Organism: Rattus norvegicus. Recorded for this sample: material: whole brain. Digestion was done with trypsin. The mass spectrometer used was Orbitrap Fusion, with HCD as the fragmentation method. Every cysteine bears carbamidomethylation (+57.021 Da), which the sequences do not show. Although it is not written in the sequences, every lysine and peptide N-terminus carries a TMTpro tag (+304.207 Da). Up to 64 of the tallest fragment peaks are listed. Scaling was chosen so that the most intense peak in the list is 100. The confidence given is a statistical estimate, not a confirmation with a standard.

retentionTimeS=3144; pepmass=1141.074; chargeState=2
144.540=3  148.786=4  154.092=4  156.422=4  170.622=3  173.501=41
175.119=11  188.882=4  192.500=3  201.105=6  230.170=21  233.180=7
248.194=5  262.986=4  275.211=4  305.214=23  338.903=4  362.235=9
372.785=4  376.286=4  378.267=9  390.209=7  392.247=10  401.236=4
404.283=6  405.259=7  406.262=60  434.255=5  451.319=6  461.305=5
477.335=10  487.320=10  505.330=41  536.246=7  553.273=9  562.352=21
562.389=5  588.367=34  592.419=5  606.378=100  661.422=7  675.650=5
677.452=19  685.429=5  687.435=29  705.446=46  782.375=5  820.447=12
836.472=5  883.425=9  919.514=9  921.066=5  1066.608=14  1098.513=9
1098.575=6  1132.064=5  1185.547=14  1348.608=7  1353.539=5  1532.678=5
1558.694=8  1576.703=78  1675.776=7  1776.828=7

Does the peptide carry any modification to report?
Negative.

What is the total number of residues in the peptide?
Residue count: 18.

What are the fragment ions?
y1 +R	175.119
y4 +GAS	390.209
y5 +Y	553.273
y7 +QT	782.375
y8 +T	883.425
y10 +SQ	1098.513
y11 +S	1185.547
y12 +Y	1348.608
y14 +PM	1576.703
y15 +V	1675.776
y16 +T	1776.828
b1 +T	406.262
b2 +V	505.330
b3 +T	606.378
b4 +V	705.446
y5-17	536.246
y14-18	1558.694
b2-18	487.320
b3-18	588.367
b4-18	687.435
a1	378.267
a2	477.335
a4	677.452
precursor-18^2+	1132.064
intact tag	305.214

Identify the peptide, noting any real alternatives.
TVTVPMYSSQTQTYGASR
Confidence: 0.99